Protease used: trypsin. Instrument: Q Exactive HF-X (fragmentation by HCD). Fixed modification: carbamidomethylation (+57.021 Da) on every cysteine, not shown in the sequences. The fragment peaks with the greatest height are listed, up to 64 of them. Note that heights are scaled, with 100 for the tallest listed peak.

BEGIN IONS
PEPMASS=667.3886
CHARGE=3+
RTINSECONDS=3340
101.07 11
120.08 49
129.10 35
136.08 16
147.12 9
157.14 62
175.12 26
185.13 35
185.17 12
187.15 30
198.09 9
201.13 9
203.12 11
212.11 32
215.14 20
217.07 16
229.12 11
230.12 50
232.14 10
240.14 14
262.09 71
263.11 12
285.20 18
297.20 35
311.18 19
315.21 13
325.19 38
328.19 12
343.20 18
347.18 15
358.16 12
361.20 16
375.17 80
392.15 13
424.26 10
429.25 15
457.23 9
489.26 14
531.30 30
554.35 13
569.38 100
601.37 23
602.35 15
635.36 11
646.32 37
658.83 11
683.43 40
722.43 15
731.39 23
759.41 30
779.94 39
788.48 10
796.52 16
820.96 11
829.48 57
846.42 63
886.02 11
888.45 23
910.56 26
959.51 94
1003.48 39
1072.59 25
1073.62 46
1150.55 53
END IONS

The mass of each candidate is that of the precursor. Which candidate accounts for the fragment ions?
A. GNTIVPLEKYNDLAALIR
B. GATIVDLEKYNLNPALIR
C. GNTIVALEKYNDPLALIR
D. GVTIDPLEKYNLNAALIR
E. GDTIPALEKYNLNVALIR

Answer: B
Tally of matched b and y ions: 1 for A, 14 for B, 1 for C, 1 for D and 2 for E.

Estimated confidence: 99%
Peaks accounted for: {"a2": 101.07, "imm. Y": 136.08, "y1": 175.12, "b3-H2O": 212.11, "b3": 230.12, "y5++": 285.20, "a4": 315.21, "b4-H2O": 325.19, "internal IVD": 328.19, "b4": 343.20, "internal DLE": 358.16, "b5-H2O": 424.26, "internal VDLE": 457.23, "y5": 569.38, "y10++": 601.37, "y6": 683.43, "y12++": 722.43, "y13++": 779.94, "y7": 796.52, "y14-NH3++": 820.96, "y14++": 829.48, "y15++": 886.02, "y8": 910.56, "b10-H2O": 1072.59, "y9": 1073.62}
Probably mixed in: AIFDELDGLEGR, 2+, precursor 667.84. Ions: b2 185.13, y2 232.14, y5 531.30, y6 646.32, y7 759.41, y8 888.45, y9 1003.48, y10 1150.55